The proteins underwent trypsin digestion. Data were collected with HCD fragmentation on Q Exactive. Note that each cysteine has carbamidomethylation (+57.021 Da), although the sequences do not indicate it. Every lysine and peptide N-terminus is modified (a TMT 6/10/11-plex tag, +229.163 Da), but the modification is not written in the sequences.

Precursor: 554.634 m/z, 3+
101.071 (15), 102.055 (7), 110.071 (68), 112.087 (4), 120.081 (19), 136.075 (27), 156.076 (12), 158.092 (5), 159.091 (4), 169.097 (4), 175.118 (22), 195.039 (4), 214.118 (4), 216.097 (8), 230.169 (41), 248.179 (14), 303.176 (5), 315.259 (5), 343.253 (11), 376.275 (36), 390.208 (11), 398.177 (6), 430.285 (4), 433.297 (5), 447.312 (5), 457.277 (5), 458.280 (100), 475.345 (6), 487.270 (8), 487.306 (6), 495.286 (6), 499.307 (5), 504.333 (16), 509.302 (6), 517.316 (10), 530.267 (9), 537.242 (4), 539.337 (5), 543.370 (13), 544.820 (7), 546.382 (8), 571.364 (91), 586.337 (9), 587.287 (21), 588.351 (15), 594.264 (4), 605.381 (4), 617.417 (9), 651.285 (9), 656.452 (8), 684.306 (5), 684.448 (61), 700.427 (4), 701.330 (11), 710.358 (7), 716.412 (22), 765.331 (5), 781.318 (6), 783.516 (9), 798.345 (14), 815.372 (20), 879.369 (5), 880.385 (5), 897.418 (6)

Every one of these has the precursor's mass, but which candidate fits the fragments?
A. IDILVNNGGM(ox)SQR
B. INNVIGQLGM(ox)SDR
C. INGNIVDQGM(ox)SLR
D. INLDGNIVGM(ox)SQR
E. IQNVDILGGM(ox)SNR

A. Per candidate, the matched b and y ions number 13 for A, 2 for B, 2 for C, 6 for D and 2 for E.

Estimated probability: 99%
Peak assignments: {"Q immonium": 101.071, "R-NH3 immonium": 112.087, "y1-NH3": 158.092, "y1": 175.118, "VN internal": 214.118, "SQ internal": 216.097, "intact tag": 230.169, "y2": 303.176, "a1": 315.259, "b1": 343.253, "y3": 390.208, "a2": 430.285, "b2": 458.280, "y5-CH4SO": 530.267, "y4": 537.242, "a3": 543.370, "b3": 571.364, "y6-CH4SO": 587.287, "y5": 594.264, "y6": 651.285, "a4": 656.452, "b4": 684.448, "y7-CH4SO": 701.330, "y7": 765.331, "b5": 783.516, "y8-CH4SO": 815.372, "y8": 879.369}